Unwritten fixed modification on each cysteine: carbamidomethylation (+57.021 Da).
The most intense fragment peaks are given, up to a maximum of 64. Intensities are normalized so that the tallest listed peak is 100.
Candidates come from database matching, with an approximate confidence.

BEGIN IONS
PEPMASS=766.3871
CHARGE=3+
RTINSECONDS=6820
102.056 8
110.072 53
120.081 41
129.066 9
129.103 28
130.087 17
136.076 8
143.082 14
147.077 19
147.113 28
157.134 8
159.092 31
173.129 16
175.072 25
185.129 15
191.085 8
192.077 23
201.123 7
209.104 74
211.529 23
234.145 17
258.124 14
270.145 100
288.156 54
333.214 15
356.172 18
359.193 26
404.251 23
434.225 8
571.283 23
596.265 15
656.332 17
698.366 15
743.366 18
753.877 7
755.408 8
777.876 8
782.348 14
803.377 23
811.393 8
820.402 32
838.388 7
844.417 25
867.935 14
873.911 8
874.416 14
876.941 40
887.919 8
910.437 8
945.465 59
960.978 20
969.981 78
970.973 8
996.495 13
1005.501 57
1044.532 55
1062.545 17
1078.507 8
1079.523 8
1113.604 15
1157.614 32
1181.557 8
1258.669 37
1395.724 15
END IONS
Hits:
1. SSLAWLDEHTLVTTSHDASVK [99%]
Modified residues: none
Formula: C100H157N27O35
Monoisotopic mass: 2296.1335 Da
Precursor mass error: +2.6 ppm
Protein: WD repeat-containing protein 1 (WDR1, O75083)
Interpreted peaks: 102.056 -> immonium E, 110.072 -> immonium H, 129.103 -> y(1)-H2O, 130.087 -> y(1)-NH3, 147.077 -> a(2), 147.113 -> y(1), 157.134 -> internal LA-CO, 159.092 -> immonium W, 173.129 -> internal SL-CO, 175.072 -> b(2), 185.129 -> internal LA, 201.123 -> internal SL, 258.124 -> internal AW, 270.145 -> b(3)-H2O, 288.156 -> b(3), 333.214 -> y(3), 359.193 -> b(4), 404.251 -> y(4), 656.332 -> y(6), 698.366 -> y(13)^2, 743.366 -> y(7), 753.877 -> y(14)-H2O^2, 811.393 -> y(15)-H2O^2, 820.402 -> y(15)^2, 844.417 -> y(8), 867.935 -> y(16)-H2O^2, 876.941 -> y(16)^2, 945.465 -> y(9), 960.978 -> y(17)-H2O^2, 969.981 -> y(17)^2, 996.495 -> y(18)-H2O^2, 1005.501 -> y(18)^2, 1044.532 -> y(10), 1157.614 -> y(11), 1258.669 -> y(12), 1395.724 -> y(13)

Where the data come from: Material from Homo sapiens was analysed. Recorded for this sample: material: stimulated saliva; extract: LysC and trypsin digest; method: nano-LC C18 reversed phase, Q Exactive HF, top12 DDA HCD. The peptide ions were fragmented by HCD.